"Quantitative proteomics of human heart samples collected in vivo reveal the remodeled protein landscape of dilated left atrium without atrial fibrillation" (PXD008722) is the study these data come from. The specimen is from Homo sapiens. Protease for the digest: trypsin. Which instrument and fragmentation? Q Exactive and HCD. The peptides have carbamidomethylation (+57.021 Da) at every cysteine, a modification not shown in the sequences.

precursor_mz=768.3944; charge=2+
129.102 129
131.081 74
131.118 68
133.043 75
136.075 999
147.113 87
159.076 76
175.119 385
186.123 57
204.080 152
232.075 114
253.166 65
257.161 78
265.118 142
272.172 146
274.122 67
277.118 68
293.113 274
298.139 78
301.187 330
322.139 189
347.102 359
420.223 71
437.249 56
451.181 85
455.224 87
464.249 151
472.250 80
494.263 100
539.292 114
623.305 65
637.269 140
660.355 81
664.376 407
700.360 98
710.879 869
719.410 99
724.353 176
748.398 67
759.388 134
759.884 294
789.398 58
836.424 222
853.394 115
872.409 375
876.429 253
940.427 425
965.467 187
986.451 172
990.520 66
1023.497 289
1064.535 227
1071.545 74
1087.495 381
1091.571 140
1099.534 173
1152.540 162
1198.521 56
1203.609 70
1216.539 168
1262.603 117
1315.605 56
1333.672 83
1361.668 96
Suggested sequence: N[+0.9840]SLRVEGDNIYVR (prob. 99%)
Modifications: deamidation on N1
Molecular formula: C65H106N20O23
Error: +0.2 ppm
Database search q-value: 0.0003
Stretches of unproven order: S2-R4, G7-D8
Peak annotations: 175.12 is y1 | 437.25 is y3 | 664.38 is y5 | 836.42 is y7 | 965.47 is y8 | 1064.54 is y9 | 710.88 is y12²⁺ | 472.25 is b4 | 700.36 is b6 | 872.41 is b8 | 986.45 is b9 | 1099.53 is b10 | 1262.60 is b11 | 1361.67 is b12 | 257.16 is y2-NH3 | 420.22 is y3-NH3 | 1203.61 is y10-NH3 | 298.14 is b3-H2O | 455.22 is b4-NH3 | 1071.55 is a10 | 1333.67 is a12 | 759.39 is precursor-H2O²⁺ | 759.88 is precursor-NH3²⁺ | 136.08 is immonium Y